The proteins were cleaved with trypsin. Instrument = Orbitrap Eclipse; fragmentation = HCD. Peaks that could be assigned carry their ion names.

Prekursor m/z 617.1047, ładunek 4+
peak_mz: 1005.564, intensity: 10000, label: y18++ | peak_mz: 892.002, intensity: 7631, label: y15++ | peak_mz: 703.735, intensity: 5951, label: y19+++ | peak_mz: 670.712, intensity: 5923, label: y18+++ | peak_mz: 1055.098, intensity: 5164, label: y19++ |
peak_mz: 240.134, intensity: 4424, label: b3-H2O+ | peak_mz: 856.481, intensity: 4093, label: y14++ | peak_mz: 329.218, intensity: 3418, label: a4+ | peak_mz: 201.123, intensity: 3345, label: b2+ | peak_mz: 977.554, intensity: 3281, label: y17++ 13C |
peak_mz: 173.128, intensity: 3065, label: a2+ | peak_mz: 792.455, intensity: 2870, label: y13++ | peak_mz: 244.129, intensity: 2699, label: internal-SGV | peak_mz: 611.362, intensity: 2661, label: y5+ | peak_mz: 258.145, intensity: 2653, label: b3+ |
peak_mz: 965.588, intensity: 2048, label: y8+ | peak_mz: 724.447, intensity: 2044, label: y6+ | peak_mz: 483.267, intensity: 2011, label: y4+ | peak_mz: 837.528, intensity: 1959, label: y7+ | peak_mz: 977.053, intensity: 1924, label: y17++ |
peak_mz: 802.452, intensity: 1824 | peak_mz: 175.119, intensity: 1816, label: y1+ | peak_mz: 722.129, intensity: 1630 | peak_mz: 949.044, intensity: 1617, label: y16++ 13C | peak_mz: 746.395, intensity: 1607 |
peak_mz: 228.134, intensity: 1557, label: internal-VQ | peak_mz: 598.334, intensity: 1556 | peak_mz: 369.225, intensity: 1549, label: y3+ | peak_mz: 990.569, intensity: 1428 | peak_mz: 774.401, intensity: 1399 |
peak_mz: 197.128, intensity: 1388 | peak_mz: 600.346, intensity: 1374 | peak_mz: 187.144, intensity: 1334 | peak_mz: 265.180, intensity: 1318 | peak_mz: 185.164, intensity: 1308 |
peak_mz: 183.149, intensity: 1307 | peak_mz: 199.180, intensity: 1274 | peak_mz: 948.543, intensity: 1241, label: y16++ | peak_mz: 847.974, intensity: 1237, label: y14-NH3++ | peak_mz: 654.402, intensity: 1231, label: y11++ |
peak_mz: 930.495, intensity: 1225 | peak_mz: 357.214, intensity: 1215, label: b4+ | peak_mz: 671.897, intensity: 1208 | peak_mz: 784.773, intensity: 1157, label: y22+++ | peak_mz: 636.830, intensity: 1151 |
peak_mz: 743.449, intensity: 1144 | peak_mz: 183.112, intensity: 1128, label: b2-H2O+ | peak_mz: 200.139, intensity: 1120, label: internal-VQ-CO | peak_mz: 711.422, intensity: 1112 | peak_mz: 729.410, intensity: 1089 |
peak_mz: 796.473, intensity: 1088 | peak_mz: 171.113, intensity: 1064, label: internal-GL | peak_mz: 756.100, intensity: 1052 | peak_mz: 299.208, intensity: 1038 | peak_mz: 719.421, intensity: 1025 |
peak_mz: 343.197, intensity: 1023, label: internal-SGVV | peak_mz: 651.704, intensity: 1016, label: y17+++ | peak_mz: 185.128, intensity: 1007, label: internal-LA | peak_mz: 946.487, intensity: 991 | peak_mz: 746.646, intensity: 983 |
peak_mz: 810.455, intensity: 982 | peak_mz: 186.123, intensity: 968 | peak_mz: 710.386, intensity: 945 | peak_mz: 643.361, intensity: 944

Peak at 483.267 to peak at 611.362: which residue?
Measured gap 128.095 versus residue mass 128.095: a match to lysine (K).

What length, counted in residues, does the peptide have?
The peptide is 23 residues long.

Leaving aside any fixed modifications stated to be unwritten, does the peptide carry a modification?
No.

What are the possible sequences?
LSGVVGGLAQFERSVQLIKNPPR, 0.99

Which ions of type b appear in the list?
b2, b3 and b4.

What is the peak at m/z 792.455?
Identity of m/z 792.455: y13++ - the last 13 residues (FERSVQLIKNPPR), charge 2+.

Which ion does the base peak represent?
The peak at m/z 1005.564 belongs to y18++, i.e. the last 18 residues (GGLAQFERSVQLIKNPPR), charge 2+.